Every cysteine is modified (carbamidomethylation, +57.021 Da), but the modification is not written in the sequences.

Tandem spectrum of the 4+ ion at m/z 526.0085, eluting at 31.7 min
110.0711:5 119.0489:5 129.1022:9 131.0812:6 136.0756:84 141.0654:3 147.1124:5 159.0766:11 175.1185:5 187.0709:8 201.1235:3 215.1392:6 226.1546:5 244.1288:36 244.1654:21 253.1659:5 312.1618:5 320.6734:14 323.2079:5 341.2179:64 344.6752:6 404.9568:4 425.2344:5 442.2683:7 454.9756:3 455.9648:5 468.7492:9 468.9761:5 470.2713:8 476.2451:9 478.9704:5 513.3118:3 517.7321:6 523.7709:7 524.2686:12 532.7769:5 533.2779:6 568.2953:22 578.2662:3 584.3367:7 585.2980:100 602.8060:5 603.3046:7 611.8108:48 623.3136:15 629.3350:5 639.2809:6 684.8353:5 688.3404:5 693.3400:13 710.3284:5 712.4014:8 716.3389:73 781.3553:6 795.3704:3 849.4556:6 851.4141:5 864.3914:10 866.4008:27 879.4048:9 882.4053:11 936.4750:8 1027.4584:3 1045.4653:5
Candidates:
  LRAEDMYSAQSHQAATPPK, 99%
Mods: none
Theoretical neutral mass: 2100.0058 Da
Intensity explained: 75%
Protein match: G-protein coupled receptor family C group 5 member C (GPRC5C, Q9NQ84)
Protein positions: 408-426
Organism: Homo sapiens
Residues the ladder does not order: L1-E4
Annotation: 110.0711 Imm-H; 129.1022 y1-H2O; 131.0812 int. SA-CO; 136.0756 Imm-Y; 141.0654 int. SA-H2O; 147.1124 y1; 159.0766 int. SA; 226.1546 y2-H2O; 244.1288 int. AAT; 244.1654 y2; 253.1659 b2-NH3; 323.2079 y3-H2O; 341.2179 y3; 425.2344 y8 2+; 442.2683 y4; 468.7492 y9 2+; 470.2713 b4; 523.7709 y10-H2O 2+; 524.2686 y10-NH3 2+; 532.7769 y10 2+; 533.2779 y10 2+ isotope; 568.2953 y11 2+; 584.3367 y6; 585.2980 b5; 602.8060 y12-H2O 2+; 611.8108 y12 2+; 684.8353 y13-NH3 2+; 688.3404 a6; 693.3400 y13 2+; 712.4014 y7; 716.3389 b6; 849.4556 y8; 879.4048 b7

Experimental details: Sample origin: Homo sapiens. MS2 fragmentation method: HCD.